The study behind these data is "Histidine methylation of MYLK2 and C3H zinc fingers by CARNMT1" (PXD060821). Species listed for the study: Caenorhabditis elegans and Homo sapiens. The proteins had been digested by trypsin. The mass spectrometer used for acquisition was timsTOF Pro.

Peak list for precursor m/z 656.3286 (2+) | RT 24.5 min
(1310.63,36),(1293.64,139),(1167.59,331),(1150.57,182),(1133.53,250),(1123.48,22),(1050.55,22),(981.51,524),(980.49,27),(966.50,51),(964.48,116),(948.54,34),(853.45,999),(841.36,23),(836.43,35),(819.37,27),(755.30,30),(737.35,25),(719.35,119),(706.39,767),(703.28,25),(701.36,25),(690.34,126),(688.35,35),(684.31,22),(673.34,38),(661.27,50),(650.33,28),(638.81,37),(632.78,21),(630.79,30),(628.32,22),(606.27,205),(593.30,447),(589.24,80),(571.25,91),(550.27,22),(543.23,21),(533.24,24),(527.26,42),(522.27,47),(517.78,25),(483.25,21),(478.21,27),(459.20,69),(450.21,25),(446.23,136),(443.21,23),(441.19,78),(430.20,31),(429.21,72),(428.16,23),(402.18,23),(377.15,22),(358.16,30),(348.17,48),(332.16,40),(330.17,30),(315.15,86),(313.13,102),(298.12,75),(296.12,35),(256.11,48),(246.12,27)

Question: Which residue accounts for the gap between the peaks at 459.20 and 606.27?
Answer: Delta = 147.07; match: phenylalanine (F) (residue mass 147.07).

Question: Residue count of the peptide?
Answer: It contains 11 residues.

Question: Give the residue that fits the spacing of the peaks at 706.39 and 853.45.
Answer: Difference 147.06, in line with phenylalanine (F) (residue mass 147.07).

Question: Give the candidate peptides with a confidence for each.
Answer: GSWQFLFNGQK [0.99]

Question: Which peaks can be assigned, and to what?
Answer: 853.45 is y7; 706.39 is y6; 981.51 is y8; 593.30 is y5; 1167.59 is y9; 606.27 is b5; 1150.57 is y9-17; 446.23 is y4; 719.35 is b6; 964.48 is y8-17; 313.13 is b3-18; 589.24 is b5-17; 441.19 is b4-18; 429.21 is y4-17; 459.20 is b4; 836.43 is y7-17; 402.18 is internal-SWQ

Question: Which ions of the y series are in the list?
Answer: y4, y5, y6, y7, y8 and y9.

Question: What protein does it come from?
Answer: UL16-binding protein 1 (ULBP1, Q9BZM6, Homo sapiens), residues 137 to 147.

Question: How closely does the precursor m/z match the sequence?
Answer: The error is +1.4 ppm, given a calculated m/z of 656.3277.